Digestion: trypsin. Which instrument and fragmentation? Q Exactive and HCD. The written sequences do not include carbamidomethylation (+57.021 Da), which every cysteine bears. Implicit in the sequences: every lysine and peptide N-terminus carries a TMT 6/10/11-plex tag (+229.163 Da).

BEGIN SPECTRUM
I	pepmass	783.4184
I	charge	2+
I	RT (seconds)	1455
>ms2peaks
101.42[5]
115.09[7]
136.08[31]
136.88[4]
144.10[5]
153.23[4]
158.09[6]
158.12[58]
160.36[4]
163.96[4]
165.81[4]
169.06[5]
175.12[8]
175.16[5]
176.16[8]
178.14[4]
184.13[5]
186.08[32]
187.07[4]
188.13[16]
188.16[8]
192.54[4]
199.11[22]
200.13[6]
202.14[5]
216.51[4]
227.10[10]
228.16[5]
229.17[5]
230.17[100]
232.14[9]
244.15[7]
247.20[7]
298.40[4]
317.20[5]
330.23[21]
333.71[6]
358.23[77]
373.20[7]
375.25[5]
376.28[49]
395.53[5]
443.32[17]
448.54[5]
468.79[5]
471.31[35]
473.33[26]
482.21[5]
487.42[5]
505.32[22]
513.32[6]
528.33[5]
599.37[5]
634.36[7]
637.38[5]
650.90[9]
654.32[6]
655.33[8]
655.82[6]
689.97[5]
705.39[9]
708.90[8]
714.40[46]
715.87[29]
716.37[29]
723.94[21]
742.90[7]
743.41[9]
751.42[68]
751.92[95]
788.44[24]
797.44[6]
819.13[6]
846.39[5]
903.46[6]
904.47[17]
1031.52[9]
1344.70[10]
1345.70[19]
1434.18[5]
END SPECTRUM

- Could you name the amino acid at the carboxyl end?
  Lysine (K).

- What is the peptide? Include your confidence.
  QIQDM(+15.99)AEEK, confident

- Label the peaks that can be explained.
  230.17 [tag ion]; 330.23 [a1]; 358.23 [b1]; 376.28 [y1]; 443.32 [a2]; 471.31 [b2]; 505.32 [y2]; 599.37 [b3]; 634.36 [y3]; 705.39 [y4]; 714.40 [b4]; 751.42 [precursor-64^2]; 751.92 [precursor-64^2 M+1]; 788.44 [y5-64]; 797.44 [b5-64]; 903.46 [y6-64]; 1031.52 [y7-64]

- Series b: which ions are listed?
  b1, b2, b3 and b4.

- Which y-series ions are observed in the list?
  y1, y2, y3 and y4.